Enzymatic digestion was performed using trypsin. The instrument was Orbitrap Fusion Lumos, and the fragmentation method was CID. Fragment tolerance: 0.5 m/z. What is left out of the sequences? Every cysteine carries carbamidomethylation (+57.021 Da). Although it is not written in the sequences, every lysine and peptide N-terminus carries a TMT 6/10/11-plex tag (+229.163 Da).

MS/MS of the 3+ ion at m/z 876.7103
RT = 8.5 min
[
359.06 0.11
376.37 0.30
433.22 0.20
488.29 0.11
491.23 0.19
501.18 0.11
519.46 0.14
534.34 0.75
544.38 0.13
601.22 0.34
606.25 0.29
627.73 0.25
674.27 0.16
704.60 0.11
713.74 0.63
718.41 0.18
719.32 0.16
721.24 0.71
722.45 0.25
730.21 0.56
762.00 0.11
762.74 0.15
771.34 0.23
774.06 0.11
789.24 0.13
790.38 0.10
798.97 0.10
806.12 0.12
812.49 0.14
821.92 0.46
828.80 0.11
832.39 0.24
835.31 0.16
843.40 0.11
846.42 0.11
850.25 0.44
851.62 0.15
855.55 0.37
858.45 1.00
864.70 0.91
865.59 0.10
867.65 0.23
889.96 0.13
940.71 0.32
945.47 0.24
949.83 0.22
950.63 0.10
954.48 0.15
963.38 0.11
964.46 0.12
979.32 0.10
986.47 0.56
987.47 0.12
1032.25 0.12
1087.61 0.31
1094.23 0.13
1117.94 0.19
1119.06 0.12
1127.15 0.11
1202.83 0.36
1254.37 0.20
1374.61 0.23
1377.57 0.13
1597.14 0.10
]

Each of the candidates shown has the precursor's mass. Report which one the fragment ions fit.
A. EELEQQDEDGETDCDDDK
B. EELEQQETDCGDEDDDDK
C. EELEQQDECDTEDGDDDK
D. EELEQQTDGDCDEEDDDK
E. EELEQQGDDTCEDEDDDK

D = EELEQQTDGDCDEEDDDK. Compare the matched b and y ions: 12 for A, 12 for B, 12 for C, 22 for D and 17 for E.

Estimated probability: 99%
Annotated peaks: 359.06 is b1, 376.37 is y1, 488.29 is b2, 491.23 is y2, 601.22 is b3, 606.25 is y3, 627.73 is y8^2+, 713.74 is y10^2+, 721.24 is y4, 730.21 is b4, 771.34 is y11^2+, 821.92 is y12^2+, 832.39 is y5-H2O, 850.25 is y5, 858.45 is b5, 889.96 is b13^2+, 945.47 is b14-H2O^2+, 949.83 is y14^2+, 954.48 is b14^2+, 979.32 is y6, 986.47 is b6, 987.47 is b6 iso1, 1087.61 is b7, 1094.23 is y7, 1117.94 is b17-H2O^2+, 1254.37 is y8, 1374.61 is b10